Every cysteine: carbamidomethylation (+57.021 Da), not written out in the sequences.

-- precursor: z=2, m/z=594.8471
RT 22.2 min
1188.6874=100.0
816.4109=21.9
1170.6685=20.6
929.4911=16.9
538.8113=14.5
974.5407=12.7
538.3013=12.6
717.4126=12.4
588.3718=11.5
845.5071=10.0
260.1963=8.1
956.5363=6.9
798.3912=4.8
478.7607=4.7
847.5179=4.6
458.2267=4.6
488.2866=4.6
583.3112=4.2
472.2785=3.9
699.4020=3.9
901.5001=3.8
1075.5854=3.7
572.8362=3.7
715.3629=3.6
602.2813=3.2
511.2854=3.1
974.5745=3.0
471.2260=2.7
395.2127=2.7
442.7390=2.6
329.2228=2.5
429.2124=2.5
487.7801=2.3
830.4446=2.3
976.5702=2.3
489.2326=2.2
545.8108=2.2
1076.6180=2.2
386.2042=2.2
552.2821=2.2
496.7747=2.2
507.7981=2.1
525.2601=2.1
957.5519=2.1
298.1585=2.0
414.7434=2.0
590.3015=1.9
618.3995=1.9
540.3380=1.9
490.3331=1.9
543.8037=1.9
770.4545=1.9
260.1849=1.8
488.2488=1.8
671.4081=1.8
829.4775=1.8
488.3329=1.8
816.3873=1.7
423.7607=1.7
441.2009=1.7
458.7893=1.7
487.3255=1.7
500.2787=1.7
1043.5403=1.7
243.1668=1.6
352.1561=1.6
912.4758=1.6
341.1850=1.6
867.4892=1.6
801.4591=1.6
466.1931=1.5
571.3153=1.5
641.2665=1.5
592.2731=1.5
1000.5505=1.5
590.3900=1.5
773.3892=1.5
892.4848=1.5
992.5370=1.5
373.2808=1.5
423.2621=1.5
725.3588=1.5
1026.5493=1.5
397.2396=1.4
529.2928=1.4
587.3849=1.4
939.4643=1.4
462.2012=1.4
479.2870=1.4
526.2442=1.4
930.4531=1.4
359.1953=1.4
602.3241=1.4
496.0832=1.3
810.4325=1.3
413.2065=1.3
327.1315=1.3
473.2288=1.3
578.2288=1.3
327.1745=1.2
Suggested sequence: LTEKETNILK (99%)
Modified residues: none; Elemental formula: C52H93N13O18; Bond coverage: 8 of 9; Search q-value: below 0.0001; Source protein: Two-component response regulator cenR (cenR, A0A0H3CEJ4); Protein's organism: Caulobacter vibrioides
Labelled peaks: 243.1668 -> y2-17, 260.1963 -> y2, 373.2808 -> y3, 414.7434 -> y7-17^2, 423.2621 -> y7^2, 458.2267 -> internal-ETNI, 472.2785 -> b4, 487.3255 -> y4, 487.7801 -> y8^2, 529.2928 -> y9-18^2, 538.3013 -> y9^2, 583.3112 -> b5-18, 588.3718 -> y5, 699.4020 -> y6-18, 717.4126 -> y6, 798.3912 -> b7-18, 816.4109 -> b7, 845.5071 -> y7, 901.5001 -> a8, 912.4758 -> b8-17, 929.4911 -> b8, 956.5363 -> y8-18, 974.5407 -> y8, 1075.5854 -> y9, 1188.6874 -> precursor

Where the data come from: The sample comes from Caulobacter vibrioides NA1000. Conditions of this sample: strain: NA1000; material: whole cells. For digestion, trypsin was used. The data come from timsTOF Pro.